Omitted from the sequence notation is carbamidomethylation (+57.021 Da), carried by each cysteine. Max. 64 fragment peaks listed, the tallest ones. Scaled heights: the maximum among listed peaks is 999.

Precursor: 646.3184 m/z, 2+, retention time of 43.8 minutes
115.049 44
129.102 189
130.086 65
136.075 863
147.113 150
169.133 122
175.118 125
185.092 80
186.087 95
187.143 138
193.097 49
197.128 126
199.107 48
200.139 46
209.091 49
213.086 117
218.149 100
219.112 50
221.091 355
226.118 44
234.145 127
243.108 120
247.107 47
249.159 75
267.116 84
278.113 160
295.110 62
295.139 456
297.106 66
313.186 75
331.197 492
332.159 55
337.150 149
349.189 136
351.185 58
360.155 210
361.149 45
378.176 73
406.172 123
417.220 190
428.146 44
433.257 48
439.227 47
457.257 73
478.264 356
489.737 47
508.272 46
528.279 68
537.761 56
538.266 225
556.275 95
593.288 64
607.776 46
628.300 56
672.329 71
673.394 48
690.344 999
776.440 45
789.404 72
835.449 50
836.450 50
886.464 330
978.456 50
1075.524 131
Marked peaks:
  115.049 GG internal
  129.102 y1-H2O
  130.086 y1-NH3
  136.075 Y immonium
  147.113 y1
  169.133 PV-CO internal
  185.092 PS internal
  186.087 GQ internal
  193.097 a2
  197.128 PV internal
  213.086 PN(+0.98) internal
  221.091 b2
  226.118 QP internal
  234.145 y2
  243.108 GGQ internal
  278.113 b3
  313.186 y3-H2O
  331.197 y3
  332.159 FPS internal
  360.155 PN(+0.98)F internal
  378.176 a4
  406.172 b4
  478.264 y4
  556.275 y11-NH3++
  593.288 y5
  672.329 y6-H2O
  690.344 y6
  789.404 y7
  886.464 y8
Possible sequences:
- YGGQPVPN(+0.98)FPSK 99%
Mods: deamidation on N8
Chemical formula: C60H86N14O18
Calculated monoisotopic mass: 1290.6245 Da
Error: -1.7 ppm
Backbone bonds with an ion: 10 of 11
From protein: Filamin-A (FLNA, P21333)
Protein positions: 1235-1246
Taxon: Homo sapiens
Order not fixed by the main ion series: Y1-G2

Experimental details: Material from Homo sapiens was analysed. Sample details: clinical group: histologically normal; time: adult; material: prostate; extract: basic reversed-phase peptide fractionation; method: basic reversed-phase fractionation, LTQ Orbitrap Elite; fraction: 04. Proteins were subjected to digestion with trypsin. Fragmented by HCD.